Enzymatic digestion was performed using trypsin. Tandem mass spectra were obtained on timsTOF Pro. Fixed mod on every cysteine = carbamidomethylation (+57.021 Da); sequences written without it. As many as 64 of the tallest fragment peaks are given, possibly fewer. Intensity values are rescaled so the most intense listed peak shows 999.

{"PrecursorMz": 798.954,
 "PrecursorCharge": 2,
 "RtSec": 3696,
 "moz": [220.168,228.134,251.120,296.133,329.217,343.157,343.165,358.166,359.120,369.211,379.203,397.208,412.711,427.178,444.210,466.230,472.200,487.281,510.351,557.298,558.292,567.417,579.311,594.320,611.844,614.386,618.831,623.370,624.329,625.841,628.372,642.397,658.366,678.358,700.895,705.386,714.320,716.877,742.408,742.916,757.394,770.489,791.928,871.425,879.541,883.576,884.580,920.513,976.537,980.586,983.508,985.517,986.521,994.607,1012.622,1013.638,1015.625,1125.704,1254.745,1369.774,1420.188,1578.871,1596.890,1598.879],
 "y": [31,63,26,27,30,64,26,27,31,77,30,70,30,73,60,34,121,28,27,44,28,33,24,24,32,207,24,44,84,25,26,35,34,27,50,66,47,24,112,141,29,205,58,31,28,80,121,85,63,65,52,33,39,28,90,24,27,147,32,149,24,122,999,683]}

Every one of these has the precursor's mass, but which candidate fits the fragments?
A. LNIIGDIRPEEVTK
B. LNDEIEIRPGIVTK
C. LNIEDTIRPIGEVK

B, LNDEIEIRPGIVTK.

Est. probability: 99%
Peak annotations: 614.39 [y(6)]; 770.49 [y(7)]; 883.58 [y(8)]; 1012.62 [y(9)]; 1125.70 [y(10)]; 1254.75 [y(11)]; 1369.77 [y(12)]; 742.41 [y(13)++]; 228.13 [b(2)]; 343.17 [b(3)]; 472.20 [b(4)]; 714.32 [b(6)]; 983.51 [b(8)]; 625.84 [b(11)++]; 329.22 [y(3)-H2O]; 994.61 [y(9)-H2O]; 444.21 [a(4)]; 1596.89 [p]; 359.12 [NDE internal]; 742.92 [y(13)++ 13C]